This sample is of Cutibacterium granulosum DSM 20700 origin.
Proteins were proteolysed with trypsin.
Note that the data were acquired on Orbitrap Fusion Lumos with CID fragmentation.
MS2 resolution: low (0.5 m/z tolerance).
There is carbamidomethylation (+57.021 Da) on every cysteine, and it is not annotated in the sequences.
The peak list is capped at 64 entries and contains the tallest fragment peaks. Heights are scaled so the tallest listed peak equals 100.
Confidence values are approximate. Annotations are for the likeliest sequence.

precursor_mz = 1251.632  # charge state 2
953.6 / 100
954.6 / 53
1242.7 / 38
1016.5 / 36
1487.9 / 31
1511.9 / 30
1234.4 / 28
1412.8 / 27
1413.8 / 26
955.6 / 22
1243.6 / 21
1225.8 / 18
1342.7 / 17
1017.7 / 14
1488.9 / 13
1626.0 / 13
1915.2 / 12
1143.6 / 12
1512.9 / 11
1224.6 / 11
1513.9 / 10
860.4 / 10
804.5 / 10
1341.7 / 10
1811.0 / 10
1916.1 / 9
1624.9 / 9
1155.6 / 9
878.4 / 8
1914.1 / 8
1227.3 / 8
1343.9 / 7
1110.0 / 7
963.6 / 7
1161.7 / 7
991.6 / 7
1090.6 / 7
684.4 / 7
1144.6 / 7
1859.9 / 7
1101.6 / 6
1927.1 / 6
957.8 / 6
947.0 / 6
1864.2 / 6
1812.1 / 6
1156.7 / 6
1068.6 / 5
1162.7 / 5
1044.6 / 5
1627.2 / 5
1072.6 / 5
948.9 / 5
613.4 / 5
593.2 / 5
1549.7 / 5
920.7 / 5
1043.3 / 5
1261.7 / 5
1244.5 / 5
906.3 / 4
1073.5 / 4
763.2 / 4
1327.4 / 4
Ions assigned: 613.4 (y5+); 684.4 (y6+); 953.6 (y9+); 1068.6 (y10+); 1155.6 (y11+); 1341.7 (y13+); 1412.8 (y14+); 1511.9 (y15+); 1624.9 (y16+); 1811.0 (y18+); 878.4 (b8+); 991.6 (b9+); 1090.6 (b10+); 1161.7 (b11+); 1549.7 (b15+); 1224.6 (y12-H2O+); 860.4 (b8-H2O+); 1072.6 (b10-H2O+); 1143.6 (b11-H2O+); 954.6 (y9+ isotope); 1156.7 (y11+ isotope); 1162.7 (b11+ isotope); 1413.8 (y14+ isotope); 1512.9 (y15+ isotope); 1812.1 (y18+ isotope)
ID: TLAQYDADIVAVSSDPATATVTHR [0.99]
Modifications: none
Molecular formula: C107H172N30O39
Share of listed intensity explained: 48%
Backbone bonds with an ion: 10 of 23
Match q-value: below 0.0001
Stretches of unproven order: T1-D6, A7-D8, V12-S13, P16-T18, T20-R24